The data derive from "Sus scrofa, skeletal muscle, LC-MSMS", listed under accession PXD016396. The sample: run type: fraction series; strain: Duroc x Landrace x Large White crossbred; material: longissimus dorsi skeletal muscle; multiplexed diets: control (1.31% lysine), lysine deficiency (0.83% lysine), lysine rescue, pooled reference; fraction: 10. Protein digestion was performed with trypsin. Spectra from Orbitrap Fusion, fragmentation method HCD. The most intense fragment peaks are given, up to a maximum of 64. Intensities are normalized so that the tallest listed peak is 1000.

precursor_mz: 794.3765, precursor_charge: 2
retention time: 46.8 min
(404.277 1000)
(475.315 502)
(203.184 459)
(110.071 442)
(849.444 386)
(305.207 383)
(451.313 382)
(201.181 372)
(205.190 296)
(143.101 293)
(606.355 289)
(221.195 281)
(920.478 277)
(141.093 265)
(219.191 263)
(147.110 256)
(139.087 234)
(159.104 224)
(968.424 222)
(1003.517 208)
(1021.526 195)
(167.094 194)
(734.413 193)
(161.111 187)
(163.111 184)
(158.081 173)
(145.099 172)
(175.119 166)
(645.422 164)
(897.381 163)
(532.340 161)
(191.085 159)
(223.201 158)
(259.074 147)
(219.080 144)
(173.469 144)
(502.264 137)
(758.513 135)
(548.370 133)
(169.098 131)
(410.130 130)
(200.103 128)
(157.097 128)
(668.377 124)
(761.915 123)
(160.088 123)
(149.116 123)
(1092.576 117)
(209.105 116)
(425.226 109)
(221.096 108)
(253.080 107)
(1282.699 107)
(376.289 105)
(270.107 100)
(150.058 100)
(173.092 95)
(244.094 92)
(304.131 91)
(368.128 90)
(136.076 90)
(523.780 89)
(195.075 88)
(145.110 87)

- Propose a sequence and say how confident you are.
  1. (itraq8)-VAMQDATAQM(ox)AM, probability 99%

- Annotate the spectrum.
  - y1, 150.06
- y2, 221.10
- y3-CH4SO, 304.13
- y3, 368.13
- a1, 376.29
- b1, 404.28
- b2, 475.32
- b3, 606.36
- b4, 734.41
- b5, 849.44
- b6, 920.48
- b7-H2O, 1003.52
- b7, 1021.53
- b8, 1092.58